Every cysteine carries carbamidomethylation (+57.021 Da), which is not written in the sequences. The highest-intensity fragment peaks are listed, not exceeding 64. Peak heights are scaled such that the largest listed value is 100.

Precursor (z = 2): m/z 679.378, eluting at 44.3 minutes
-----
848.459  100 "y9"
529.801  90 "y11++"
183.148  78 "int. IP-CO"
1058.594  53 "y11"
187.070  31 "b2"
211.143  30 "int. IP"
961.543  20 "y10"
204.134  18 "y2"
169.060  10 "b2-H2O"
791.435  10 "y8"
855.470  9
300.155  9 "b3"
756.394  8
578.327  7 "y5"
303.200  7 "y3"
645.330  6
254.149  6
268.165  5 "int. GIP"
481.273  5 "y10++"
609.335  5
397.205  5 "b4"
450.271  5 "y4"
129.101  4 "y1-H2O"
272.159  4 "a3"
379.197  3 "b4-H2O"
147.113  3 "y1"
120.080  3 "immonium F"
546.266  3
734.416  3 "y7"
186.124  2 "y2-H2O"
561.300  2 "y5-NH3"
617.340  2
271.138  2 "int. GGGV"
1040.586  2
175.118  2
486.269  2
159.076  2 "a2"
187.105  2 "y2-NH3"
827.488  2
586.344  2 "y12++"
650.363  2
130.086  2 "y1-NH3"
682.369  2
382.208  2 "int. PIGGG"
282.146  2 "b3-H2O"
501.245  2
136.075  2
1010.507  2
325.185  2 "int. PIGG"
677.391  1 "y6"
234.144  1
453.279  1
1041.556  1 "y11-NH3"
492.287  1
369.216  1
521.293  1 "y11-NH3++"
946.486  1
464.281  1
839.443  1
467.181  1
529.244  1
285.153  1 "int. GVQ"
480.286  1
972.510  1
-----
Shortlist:
  EGIPIGGGVQFVGK | firm, 99%
PTMs: none | Share of listed intensity explained: 88% | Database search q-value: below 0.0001 | Protein match: P-granule-associated protein deps-1 (deps-1, Q9N303) | Position in protein: 442-455 | Taxon: Caenorhabditis elegans | Observed mass: 1356.741 Da

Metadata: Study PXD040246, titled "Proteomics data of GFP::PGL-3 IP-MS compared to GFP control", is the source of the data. The sample was prepared from Caenorhabditis elegans. Experimental condition: material: embryos; treatment: heat stress (26 °C); extract: GFP-Trap immunoprecipitation. Digestion protease: trypsin. The fragmentation method was HCD, and the measurements were made on Orbitrap Exploris 480.